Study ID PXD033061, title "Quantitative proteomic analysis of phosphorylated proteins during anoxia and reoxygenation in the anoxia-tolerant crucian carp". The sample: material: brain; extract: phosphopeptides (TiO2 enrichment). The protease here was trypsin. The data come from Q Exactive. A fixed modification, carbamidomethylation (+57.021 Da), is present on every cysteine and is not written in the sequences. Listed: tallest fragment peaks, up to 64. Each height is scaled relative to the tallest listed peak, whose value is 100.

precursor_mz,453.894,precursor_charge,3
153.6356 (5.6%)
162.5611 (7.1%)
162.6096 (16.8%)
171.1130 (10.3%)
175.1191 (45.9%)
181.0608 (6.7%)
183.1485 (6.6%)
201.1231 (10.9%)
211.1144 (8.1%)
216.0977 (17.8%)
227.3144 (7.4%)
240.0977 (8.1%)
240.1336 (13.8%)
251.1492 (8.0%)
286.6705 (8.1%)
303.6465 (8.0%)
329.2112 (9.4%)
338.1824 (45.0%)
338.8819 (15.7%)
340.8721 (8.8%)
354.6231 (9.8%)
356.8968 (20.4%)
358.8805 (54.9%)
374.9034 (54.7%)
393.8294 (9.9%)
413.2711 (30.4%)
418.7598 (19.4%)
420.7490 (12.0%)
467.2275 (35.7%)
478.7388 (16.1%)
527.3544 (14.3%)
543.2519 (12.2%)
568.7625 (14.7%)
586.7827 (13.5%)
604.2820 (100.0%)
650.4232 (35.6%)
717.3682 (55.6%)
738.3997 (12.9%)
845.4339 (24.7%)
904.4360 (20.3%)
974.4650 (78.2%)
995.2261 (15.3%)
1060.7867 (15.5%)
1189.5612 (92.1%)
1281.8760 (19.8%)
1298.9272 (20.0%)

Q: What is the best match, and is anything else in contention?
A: GISQEQLHEYR
Reliability: 0.99

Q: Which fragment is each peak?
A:
| m/z | ion |
|---|---|
| 171.11 | b2 |
| 175.12 | y1 |
| 201.12 | int IS |
| 216.10 | int SQ |
| 240.13 | b3-H2O |
| 251.15 | int LH |
| 338.18 | y2 |
| 467.23 | y3 |
| 543.25 | y8-NH3++ |
| 604.28 | y4 |
| 717.37 | y5 |
| 845.43 | y6 |
| 974.47 | y7 |
| 1189.56 | y9 |

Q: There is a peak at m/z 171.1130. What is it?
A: m/z 171.1130 is due to b2, that is, the first 2 residues (GI), charge 1+.

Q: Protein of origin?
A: Alpha-actinin-4 isoform X5 (LOC113058769, A0A6P6LGZ4, Carassius auratus), residues 751 to 761 (not unique: other genes encoding it, 2).